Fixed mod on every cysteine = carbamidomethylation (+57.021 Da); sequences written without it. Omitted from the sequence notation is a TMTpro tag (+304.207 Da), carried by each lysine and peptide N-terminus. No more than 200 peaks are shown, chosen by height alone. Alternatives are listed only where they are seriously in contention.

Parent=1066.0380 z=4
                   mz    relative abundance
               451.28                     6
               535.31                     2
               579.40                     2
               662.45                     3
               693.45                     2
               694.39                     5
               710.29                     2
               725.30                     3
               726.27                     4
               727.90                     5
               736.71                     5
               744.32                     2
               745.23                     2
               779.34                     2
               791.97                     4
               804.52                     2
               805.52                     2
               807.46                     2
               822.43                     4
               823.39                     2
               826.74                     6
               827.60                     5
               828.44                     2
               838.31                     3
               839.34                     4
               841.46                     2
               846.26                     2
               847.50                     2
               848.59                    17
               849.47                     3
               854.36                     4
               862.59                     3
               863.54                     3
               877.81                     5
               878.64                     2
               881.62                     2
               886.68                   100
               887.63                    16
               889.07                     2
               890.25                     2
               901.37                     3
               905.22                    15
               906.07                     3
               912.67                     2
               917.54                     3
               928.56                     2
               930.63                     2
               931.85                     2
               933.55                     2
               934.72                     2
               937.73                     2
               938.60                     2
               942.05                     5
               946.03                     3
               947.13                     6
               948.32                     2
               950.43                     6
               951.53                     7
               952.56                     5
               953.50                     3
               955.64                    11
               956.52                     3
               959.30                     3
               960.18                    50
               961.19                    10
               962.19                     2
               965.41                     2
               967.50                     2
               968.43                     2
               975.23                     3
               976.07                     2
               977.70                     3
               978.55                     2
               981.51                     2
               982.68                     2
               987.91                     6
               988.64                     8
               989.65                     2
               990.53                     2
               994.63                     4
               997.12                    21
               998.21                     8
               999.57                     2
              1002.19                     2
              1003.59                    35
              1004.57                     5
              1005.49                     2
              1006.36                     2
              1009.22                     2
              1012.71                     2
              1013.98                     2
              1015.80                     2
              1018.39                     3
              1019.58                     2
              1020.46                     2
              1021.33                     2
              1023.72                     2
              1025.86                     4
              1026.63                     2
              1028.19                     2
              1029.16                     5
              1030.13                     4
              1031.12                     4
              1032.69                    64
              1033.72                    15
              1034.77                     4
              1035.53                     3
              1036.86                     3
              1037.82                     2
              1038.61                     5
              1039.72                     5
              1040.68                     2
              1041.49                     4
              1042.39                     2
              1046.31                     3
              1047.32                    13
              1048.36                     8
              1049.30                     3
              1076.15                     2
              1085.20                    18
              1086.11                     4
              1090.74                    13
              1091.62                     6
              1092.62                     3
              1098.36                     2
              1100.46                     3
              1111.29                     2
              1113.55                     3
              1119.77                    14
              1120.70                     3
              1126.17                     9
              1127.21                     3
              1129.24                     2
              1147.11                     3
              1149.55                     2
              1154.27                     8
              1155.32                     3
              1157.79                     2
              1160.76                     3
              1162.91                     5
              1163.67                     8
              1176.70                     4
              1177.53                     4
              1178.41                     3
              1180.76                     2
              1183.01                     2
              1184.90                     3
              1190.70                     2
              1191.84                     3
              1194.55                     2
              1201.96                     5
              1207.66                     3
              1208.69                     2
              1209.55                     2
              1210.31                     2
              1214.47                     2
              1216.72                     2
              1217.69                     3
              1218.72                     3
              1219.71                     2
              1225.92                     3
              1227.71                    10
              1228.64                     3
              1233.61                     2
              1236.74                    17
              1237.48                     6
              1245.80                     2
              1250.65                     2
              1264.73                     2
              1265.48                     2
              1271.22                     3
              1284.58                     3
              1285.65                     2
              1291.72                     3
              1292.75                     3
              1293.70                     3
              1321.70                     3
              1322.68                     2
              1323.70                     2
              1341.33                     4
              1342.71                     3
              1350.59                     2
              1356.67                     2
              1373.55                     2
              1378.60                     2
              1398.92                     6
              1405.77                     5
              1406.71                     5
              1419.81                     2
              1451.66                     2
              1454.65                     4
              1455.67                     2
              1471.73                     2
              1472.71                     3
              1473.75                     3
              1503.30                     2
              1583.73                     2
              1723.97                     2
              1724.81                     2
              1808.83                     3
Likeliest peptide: TESEEACTEIQLLTTASSSFPPASELNLQQDQK
Match confidence: 99%
Runners-up: none in contention
Mods: only the fixed ones
Error: -0.3 ppm
Bond coverage: 15 of 32
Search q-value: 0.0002
Source protein: Lysine-specific demethylase 9 (RSBN1, Q5VWQ0)
Organism: Homo sapiens
Residues whose order the peaks leave open: T1-A6, C7-I10, Q11-L12, P21-L28, D31-Q32
Ions assigned:
ion	m/z
y(13)^2+	886.68
b(16)-18^2+	1032.69
y(14)^2+	960.18
y(15)^2+	1003.59
b(17)^2+	1085.20
b(20)-18^2+	1236.74
b(12)^2+	848.59
b(13)^2+	905.22
b(18)-18^2+	1119.77
y(17)^2+	1090.74
y(16)^2+	1047.32
b(14)^2+	955.64
y(18)^2+	1126.17
b(6)	951.53
y(1)	451.28
y(5)	950.43
b(6) M+1	952.56
y(3)	694.39
b(10)	1454.65
y(4)	822.43
b(13)	1808.83
b(10) M+1	1455.67
y(4) M+1	823.39

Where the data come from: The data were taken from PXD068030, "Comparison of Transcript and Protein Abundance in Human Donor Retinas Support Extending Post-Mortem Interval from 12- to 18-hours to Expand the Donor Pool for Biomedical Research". Species: Homo sapiens. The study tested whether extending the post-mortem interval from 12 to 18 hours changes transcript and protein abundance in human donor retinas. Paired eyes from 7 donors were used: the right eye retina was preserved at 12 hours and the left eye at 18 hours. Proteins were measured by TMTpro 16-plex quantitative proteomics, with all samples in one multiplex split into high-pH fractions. Recorded for this sample: material: retina (macular punch inferior to fovea); mixed in multiplex: post-mortem interval 12 h and 18 h, 7 donors; fraction: high pH fraction 24% acetonitrile. The proteins were cleaved with trypsin. Spectra were recorded on Orbitrap Eclipse using CID fragmentation. Fragments were measured at unit resolution, so match them within 0.5 m/z.